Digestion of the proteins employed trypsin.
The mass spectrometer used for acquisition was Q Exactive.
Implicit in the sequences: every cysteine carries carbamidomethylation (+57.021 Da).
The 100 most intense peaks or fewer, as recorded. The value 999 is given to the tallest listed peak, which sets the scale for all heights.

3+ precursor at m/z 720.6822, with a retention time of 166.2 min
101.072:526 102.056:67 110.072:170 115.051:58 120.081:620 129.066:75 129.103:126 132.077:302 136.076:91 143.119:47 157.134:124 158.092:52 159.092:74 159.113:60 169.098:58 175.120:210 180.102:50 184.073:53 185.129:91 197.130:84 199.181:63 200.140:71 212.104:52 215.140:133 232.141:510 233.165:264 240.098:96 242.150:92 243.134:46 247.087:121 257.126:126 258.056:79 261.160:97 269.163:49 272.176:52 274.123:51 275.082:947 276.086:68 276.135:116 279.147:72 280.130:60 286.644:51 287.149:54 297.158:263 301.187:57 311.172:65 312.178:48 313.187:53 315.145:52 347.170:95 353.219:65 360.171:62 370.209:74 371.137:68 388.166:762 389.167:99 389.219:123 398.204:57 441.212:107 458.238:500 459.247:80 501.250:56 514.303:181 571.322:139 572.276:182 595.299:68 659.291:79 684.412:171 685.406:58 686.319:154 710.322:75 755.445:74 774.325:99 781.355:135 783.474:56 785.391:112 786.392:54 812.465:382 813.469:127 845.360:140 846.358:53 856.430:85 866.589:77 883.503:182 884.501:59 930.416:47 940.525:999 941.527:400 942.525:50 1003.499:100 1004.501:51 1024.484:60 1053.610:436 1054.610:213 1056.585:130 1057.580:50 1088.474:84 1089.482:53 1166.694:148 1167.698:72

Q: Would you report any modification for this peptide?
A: Modified: yes (oxidation on M16).

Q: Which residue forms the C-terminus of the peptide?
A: Arginine (R)

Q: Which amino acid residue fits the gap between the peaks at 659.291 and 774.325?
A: The spacing comes out at 115.034. That corresponds to aspartate (D), residue mass 115.027.

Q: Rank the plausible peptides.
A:
1) LFQWLQQQGSVADAEM(+15.99)HR (0.99)

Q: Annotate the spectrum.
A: imm. Q 101.072, imm. E 102.056, imm. H 110.072, imm. F 120.081, y1-NH3 158.092, imm. W 159.092, y1 175.120, a2 233.165, b2 261.160, b3 389.219, y5-CH4SO 595.299, y5 659.291, y6-CH4SO 710.322, y6 774.325, y7 845.360, y7 M+1 846.358, y10-CH4SO 1024.484, y10 1088.474, y10 M+1 1089.482
Probable co-eluting peptide: NCLIGAGAIIPEGR, 2+, precursor 720.88. Ions: y2 232.141, b2 275.082, b3 388.166, y4 458.238, b4 501.250, y5 571.322, y7 755.445, y8 812.465, y9 883.503, y10 940.525, y11 1053.610, y12 1166.694